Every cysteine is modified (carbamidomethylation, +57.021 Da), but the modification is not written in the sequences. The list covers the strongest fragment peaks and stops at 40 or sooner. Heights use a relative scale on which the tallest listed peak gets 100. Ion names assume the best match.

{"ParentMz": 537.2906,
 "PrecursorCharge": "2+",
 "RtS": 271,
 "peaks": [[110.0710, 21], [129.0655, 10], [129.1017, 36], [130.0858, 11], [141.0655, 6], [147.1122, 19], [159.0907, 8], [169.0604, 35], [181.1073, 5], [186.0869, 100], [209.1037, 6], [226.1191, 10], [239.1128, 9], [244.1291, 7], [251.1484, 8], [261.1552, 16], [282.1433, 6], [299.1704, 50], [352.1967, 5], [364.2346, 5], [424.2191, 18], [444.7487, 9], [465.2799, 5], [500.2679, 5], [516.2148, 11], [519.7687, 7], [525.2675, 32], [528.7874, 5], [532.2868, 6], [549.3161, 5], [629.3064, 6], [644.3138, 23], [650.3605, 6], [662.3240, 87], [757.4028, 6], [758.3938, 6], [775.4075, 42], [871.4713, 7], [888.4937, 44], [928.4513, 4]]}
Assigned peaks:
y1 +K 147.1122
y2 +N 261.1552
y3 +Y 424.2191
y4 +T 525.2675
y5 +H 662.3240
y6 +I 775.4075
y7 +L 888.4937
y7^2 444.7487
b2 +GQ 186.0869
b3 +L 299.1704
b5 +IH 549.3161
b6 +T 650.3605
y1-H2O 129.1017
y1-NH3 130.0858
y2-NH3 244.1291
y5-H2O 644.3138
y6-H2O 757.4028
y7-NH3 871.4713
y8-NH3^2 500.2679
b2-NH3 169.0604
b3-NH3 282.1433
b5-NH3 532.2868
int(HT) 239.1128
int(IH) 251.1484
int(IHT) 352.1967
int(LIH) 364.2346
int(LIHT) 465.2799
int(HTYN) 516.2148
imm H 110.0710
Candidate sequences:
- GQLIHTYNK - confident, 99%
Modified residues: none; Error: +0.1 ppm; Share of listed intensity explained: 90%; Backbone bonds with an ion: 7 of 8; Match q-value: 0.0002

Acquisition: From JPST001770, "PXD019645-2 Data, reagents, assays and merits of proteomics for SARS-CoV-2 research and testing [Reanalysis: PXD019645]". The digesting enzyme was trypsin. The instrument used was Orbitrap Fusion Lumos.